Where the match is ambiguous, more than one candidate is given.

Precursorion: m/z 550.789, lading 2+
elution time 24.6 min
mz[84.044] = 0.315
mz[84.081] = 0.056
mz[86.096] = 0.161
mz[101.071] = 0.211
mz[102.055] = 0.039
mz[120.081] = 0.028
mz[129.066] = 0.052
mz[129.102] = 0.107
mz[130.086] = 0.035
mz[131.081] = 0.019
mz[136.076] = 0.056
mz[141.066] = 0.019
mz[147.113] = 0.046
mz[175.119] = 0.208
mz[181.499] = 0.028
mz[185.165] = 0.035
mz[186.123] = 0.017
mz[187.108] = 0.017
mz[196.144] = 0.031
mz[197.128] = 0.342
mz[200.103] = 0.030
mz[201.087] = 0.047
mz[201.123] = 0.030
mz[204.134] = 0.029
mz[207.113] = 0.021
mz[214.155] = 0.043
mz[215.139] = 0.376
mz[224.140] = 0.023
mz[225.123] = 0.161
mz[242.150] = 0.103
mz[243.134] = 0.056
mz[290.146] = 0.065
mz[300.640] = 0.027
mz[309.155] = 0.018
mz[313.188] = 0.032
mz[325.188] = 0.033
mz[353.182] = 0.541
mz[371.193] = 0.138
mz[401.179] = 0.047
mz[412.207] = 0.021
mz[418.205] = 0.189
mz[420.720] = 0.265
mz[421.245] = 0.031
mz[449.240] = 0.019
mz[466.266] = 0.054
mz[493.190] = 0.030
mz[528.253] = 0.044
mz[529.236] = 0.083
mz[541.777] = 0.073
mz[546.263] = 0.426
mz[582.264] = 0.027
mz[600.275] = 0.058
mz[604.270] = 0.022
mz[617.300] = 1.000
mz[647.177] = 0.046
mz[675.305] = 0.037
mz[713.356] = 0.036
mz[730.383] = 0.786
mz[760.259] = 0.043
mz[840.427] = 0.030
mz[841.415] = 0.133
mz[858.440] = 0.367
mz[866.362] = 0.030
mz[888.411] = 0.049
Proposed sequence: ELQLAQQDR
Confidence in the match: 0.99
Mods: none
Intensity explained: 80%
Cleavages seen: 7 of 8
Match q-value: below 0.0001
Neutral mass: 1099.563 Da
Order not shown by the fragments: E1-L2
Annotated peaks:
mz[84.044] = 0.315 [imm(E-H2O)]
mz[84.081] = 0.056 [n/a]
mz[86.096] = 0.161 [imm(L/I)]
mz[101.071] = 0.211 [imm(Q)]
mz[102.055] = 0.039 [a1]
mz[120.081] = 0.028 [n/a]
mz[129.066] = 0.052 [n/a]
mz[129.102] = 0.107 [n/a]
mz[130.086] = 0.035 [n/a]
mz[131.081] = 0.019 [n/a]
mz[136.076] = 0.056 [n/a]
mz[141.066] = 0.019 [n/a]
mz[147.113] = 0.046 [n/a]
mz[175.119] = 0.208 [y1]
mz[181.499] = 0.028 [n/a]
mz[185.165] = 0.035 [n/a]
mz[186.123] = 0.017 [n/a]
mz[187.108] = 0.017 [n/a]
mz[196.144] = 0.031 [n/a]
mz[197.128] = 0.342 [n/a]
mz[200.103] = 0.030 [int. AQ]
mz[201.087] = 0.047 [n/a]
mz[201.123] = 0.030 [n/a]
mz[204.134] = 0.029 [n/a]
mz[207.113] = 0.021 [n/a]
mz[214.155] = 0.043 [int. LQ-CO]
mz[215.139] = 0.376 [a2]
mz[224.140] = 0.023 [n/a]
mz[225.123] = 0.161 [b2-H2O]
mz[242.150] = 0.103 [int. LQ]
mz[243.134] = 0.056 [b2]
mz[290.146] = 0.065 [y2]
mz[300.640] = 0.027 [y5-NH3²⁺]
mz[309.155] = 0.018 [y5²⁺]
mz[313.188] = 0.032 [int. QLA]
mz[325.188] = 0.033 [n/a]
mz[353.182] = 0.541 [b3-H2O]
mz[371.193] = 0.138 [b3]
mz[401.179] = 0.047 [y3-NH3]
mz[412.207] = 0.021 [n/a]
mz[418.205] = 0.189 [y3]
mz[420.720] = 0.265 [y7-H2O²⁺]
mz[421.245] = 0.031 [n/a]
mz[449.240] = 0.019 [n/a]
mz[466.266] = 0.054 [b4-H2O]
mz[493.190] = 0.030 [n/a]
mz[528.253] = 0.044 [y4-H2O]
mz[529.236] = 0.083 [y4-NH3]
mz[541.777] = 0.073 [n/a]
mz[546.263] = 0.426 [y4]
mz[582.264] = 0.027 [n/a]
mz[600.275] = 0.058 [y5-NH3]
mz[604.270] = 0.022 [n/a]
mz[617.300] = 1.000 [y5]
mz[647.177] = 0.046 [n/a]
mz[675.305] = 0.037 [n/a]
mz[713.356] = 0.036 [y6-NH3]
mz[730.383] = 0.786 [y6]
mz[760.259] = 0.043 [n/a]
mz[840.427] = 0.030 [y7-H2O]
mz[841.415] = 0.133 [y7-NH3]
mz[858.440] = 0.367 [y7]
mz[866.362] = 0.030 [n/a]
mz[888.411] = 0.049 [n/a]

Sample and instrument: The sample derives from Lathyrus oleraceus. Experimental condition: material: chloroplast membrane fraction; extract: sucrose gradient membrane fraction, in-gel tryptic digest. For digestion, trypsin was used. Mass spectrometer: Orbitrap Eclipse.